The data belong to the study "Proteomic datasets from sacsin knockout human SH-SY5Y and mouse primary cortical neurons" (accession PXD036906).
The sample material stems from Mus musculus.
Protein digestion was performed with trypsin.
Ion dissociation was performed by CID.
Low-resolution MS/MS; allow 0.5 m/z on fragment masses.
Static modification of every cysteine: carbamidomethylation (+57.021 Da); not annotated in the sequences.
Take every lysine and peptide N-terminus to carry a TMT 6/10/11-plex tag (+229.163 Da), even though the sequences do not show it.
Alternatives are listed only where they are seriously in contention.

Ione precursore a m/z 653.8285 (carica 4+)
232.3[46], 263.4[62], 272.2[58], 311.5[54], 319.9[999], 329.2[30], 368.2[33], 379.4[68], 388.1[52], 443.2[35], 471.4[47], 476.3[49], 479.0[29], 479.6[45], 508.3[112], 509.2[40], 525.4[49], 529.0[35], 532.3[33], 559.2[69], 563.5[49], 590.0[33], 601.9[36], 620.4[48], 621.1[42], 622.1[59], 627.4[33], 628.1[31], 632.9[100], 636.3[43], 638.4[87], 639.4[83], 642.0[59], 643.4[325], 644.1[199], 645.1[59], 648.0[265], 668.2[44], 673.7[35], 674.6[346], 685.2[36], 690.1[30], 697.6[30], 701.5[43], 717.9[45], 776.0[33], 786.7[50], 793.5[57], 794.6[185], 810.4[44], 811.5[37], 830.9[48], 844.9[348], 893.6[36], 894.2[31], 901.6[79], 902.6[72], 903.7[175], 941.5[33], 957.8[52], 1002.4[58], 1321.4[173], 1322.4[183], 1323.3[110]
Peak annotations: 232.3: y2 | 941.5: y8 | 717.9: y13++ | 638.4: y17+++ | 532.3: b7++ | 893.6: b14++ | 794.6: b19+++ | 329.2: y3-H2O | 810.4: y7-NH3
Likeliest peptide: EIVEHLLDHGAEVNHEDVDGR (prob. 90%)
Error: +0.7 ppm
Intensity explained: 9%
Bond coverage: 6 of 20
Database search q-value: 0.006
Source protein: Ankyrin repeat domain 50 (Ankrd50, F7BE84)
Protein's organism: Mus musculus
Observed mass: 2611.285 Da
Order taken from the database: E1-E4, H5-L7, H9-V13, H15-D19, G20-R21